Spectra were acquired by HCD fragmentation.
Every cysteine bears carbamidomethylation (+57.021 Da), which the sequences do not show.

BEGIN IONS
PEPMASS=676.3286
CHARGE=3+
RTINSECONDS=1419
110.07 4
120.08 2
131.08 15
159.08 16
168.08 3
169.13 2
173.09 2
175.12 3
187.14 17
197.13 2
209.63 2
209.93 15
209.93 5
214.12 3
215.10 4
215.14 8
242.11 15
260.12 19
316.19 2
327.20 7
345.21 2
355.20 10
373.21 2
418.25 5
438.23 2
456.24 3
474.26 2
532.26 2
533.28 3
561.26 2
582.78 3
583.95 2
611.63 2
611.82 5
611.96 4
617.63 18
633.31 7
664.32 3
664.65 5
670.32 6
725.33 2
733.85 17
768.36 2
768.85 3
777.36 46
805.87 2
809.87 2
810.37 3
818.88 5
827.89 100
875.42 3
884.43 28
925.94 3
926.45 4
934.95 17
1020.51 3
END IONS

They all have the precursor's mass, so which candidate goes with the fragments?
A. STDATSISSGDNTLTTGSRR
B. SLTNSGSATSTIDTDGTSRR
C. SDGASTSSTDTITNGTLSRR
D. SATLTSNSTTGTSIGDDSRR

Answer D: SATLTSNSTTGTSIGDDSRR.

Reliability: 0.99
Peak labels: 827.89 = y16++; 777.36 = y15++; 884.43 = y17++; 260.12 = b3; 934.95 = y18++; 187.14 = TL-CO internal; 733.85 = y14++; 159.08 = b2; 242.11 = b3-H2O; 131.08 = a2; 355.20 = b4-H2O; 215.14 = TL internal; 633.31 = y12++; 670.32 = parent-H2O+++; 418.25 = y3; 818.88 = y16-H2O++; 926.45 = y18-NH3++; 875.42 = y17-H2O++; 456.24 = b5-H2O; 533.28 = y4; 582.78 = y11++; 175.12 = y1; 925.94 = y18-H2O++; 768.85 = y15-NH3++; 373.21 = b4; 197.13 = TL-H2O internal; 209.63 = y3++; 173.09 = AT internal; 316.19 = TLT internal; 474.26 = b5; 768.36 = y15-H2O++; 532.26 = y10++; 725.33 = y14-NH3++; 345.21 = a4